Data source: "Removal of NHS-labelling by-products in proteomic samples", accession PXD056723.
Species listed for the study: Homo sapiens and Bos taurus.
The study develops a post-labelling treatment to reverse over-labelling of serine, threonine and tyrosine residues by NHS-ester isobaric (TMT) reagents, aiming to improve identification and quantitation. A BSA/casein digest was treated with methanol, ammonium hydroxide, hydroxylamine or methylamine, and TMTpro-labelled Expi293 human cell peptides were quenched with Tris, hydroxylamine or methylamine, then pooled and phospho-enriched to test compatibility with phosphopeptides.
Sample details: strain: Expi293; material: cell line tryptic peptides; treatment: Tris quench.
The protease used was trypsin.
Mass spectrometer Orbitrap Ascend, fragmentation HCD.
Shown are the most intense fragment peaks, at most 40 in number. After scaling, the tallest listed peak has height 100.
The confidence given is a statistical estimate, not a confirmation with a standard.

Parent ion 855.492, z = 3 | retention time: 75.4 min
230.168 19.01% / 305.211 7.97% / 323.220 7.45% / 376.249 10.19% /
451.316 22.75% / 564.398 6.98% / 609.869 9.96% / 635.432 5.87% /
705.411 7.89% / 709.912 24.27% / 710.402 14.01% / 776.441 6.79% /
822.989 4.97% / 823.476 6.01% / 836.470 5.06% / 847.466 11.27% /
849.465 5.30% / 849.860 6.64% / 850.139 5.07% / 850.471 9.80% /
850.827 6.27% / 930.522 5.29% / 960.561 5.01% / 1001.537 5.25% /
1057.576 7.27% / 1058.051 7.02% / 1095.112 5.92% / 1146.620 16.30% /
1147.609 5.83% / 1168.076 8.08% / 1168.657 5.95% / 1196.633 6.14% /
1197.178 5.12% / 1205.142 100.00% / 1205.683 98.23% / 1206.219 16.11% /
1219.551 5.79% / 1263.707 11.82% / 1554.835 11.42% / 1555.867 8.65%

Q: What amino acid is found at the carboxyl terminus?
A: Lysine [K].

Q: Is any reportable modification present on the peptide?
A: Yes. Present: a TMTpro tag on the N-terminus and a TMTpro tag on K19.

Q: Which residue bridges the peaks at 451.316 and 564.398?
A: Observed 113.082, residue mass 113.084, matched to leucine or isoleucine (L/I).

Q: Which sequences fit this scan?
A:
1. (+304.21)-ASLEAAIADAEQRGELAIK(+304.21) (0.90)

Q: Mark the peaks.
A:
305.211  intact tag
376.249  b1
451.316  y1
564.398  y2
609.869  y8²⁺
635.432  y3
705.411  b4
709.912  y10²⁺
776.441  b5
847.466  b6
849.465  precursor-H2O³⁺
850.471  y13-H2O²⁺
930.522  y15²⁺
960.561  b7
1057.576  b18²⁺
1095.112  y18²⁺
1146.620  b9

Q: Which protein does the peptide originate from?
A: Keratin, type II cytoskeletal 8 (KRT8, P05787, Homo sapiens), residues 329 to 347.

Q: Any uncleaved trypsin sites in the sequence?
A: The enzyme failed to cut after R13, giving a count of 1.